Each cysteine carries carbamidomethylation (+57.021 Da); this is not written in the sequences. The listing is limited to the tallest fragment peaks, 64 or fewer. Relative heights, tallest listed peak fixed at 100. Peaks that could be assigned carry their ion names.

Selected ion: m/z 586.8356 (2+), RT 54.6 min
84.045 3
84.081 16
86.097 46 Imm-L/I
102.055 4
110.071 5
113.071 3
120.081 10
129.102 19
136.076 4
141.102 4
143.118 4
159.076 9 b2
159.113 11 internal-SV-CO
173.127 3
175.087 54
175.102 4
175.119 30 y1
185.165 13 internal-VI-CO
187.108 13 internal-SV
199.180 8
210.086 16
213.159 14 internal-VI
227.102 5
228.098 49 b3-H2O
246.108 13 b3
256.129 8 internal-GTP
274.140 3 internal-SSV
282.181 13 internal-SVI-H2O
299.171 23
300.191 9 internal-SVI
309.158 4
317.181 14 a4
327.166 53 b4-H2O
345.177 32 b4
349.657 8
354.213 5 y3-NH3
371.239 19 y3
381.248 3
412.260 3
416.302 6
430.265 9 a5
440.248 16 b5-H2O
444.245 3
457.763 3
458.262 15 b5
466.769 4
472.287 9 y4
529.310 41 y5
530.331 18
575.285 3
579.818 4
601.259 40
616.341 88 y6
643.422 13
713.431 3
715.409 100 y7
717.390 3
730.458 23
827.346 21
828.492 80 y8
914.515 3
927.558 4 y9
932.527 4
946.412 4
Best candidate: ASSVIVSGTPVR - high, 99%
Modified residues: none | Chemical formula: C50H89N15O17 | Calculated mass: 1171.6561 Da | Explained intensity: 66% | Bonds covered: 9 of 11 | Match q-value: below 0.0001 | From protein: Fumarylacetoacetase (NEMVEDRAFT_v1g241460, A7RY01) | Protein positions: 163-174 | Observed mass: 1171.657 Da

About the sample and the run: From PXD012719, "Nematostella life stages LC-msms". Sample source (organism): Nematostella vectensis. The proteins were cleaved with trypsin. Instrument and fragmentation method: Q Exactive, HCD.